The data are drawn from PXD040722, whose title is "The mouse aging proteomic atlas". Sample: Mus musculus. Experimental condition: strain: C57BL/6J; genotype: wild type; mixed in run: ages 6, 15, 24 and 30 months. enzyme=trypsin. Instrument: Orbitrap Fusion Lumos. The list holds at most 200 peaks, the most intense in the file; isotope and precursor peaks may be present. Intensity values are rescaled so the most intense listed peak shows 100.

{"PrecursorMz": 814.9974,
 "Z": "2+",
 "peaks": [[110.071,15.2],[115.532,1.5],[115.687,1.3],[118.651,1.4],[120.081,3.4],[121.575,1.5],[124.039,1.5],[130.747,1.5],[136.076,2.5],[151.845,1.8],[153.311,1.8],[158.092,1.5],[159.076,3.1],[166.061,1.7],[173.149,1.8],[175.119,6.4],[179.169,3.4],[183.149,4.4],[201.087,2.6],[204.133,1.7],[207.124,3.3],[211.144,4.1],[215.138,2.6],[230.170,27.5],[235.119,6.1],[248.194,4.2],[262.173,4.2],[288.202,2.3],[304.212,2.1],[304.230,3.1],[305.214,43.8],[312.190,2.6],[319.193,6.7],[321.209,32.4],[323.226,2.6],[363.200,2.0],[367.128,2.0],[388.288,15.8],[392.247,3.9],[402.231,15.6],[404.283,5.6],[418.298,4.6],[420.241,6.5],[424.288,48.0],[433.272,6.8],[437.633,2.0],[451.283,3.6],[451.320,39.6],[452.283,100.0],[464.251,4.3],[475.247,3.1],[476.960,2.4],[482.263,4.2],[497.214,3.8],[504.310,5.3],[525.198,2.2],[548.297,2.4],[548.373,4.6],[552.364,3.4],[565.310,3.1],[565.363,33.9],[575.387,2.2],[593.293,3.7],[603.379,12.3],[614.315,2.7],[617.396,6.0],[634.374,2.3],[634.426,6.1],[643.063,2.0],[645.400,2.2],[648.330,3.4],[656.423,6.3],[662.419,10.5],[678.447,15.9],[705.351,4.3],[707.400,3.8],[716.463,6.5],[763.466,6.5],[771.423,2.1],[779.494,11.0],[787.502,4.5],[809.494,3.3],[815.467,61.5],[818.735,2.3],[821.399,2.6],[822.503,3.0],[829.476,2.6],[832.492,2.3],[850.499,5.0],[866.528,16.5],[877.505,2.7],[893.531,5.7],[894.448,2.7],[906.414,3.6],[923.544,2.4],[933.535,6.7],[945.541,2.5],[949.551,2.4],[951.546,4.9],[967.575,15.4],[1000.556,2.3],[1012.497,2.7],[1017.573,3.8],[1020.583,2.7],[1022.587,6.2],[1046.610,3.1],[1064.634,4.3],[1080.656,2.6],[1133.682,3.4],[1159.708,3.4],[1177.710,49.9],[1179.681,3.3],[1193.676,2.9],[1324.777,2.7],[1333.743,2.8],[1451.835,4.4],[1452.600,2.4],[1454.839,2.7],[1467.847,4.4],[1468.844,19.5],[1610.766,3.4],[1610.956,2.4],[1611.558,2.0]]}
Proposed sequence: [TMTpro]-FPLTSTLNK[TMTpro] (confidence 99%)
Mods: a TMTpro tag on the N-terminus and a TMTpro tag on K9
Monoisotopic mass: 1627.9794 Da
Intensity explained: 48%
Bonds covered: 8 of 8
Source protein: Acidic mammalian chitinase (Chia, Q91XA9)
Protein's organism: Mus musculus
Fragment annotation: y1 451.320; y2 565.363; y3 678.447; y4 779.494; y5 866.528; y6 967.575; y7 1080.656; y8 1177.710; b1 452.283; b3 662.419; b4 763.466; b5 850.499; b6 951.546; b7 1064.634; y8-H2O 1159.708; b5-H2O 832.492; b6-H2O 933.535; a1 424.288; a3 634.426; a5 822.503; int(PL-CO) 183.149; int(PL) 211.144; int(LT) 215.138; int(PLT) 312.190; imm F 120.081; cleaved tag 305.214